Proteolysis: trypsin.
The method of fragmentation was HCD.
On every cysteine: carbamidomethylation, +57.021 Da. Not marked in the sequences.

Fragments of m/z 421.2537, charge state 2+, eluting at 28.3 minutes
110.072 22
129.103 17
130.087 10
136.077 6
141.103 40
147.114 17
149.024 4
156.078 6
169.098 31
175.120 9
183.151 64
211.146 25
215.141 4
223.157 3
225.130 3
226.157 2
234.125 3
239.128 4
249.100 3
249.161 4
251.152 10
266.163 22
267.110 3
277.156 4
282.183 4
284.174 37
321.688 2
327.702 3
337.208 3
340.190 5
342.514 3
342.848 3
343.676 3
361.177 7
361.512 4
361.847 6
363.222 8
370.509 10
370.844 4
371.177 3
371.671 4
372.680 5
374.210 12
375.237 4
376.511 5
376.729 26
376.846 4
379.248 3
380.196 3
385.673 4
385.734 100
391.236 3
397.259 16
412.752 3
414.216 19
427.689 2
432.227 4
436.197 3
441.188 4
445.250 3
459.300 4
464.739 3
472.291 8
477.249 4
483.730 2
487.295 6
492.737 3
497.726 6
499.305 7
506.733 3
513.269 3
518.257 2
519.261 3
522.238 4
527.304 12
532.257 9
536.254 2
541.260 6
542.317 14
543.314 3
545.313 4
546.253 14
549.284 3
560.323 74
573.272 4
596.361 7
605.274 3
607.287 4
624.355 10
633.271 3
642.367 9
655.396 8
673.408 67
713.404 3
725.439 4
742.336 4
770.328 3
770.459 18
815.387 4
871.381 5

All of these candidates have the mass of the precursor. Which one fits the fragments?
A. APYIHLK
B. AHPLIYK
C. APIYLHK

Best fit: C

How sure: firm
Peaks accounted for: immonium H (110.072), y1-H2O (129.103), y1-NH3 (130.087), immonium Y (136.077), a2 (141.103), y1 (147.114), b2 (169.098), internal-PI-CO (183.151), internal-PI (211.146), internal-LH-CO (223.157), internal-IY-CO (249.161), internal-LH (251.152), y2-H2O (266.163), internal-IY (277.156), b3 (282.183), y2 (284.174), y5 2+ (337.208), internal-PIY (374.210), y3-H2O (379.248), y6 2+ (385.734), y3 (397.259), internal-YLH (414.216), b4 (445.250), internal-PIYL (487.295), internal-IYLH (527.304), y4 (560.323), internal-PIYLH (624.355), y5 (673.408), y6 (770.459)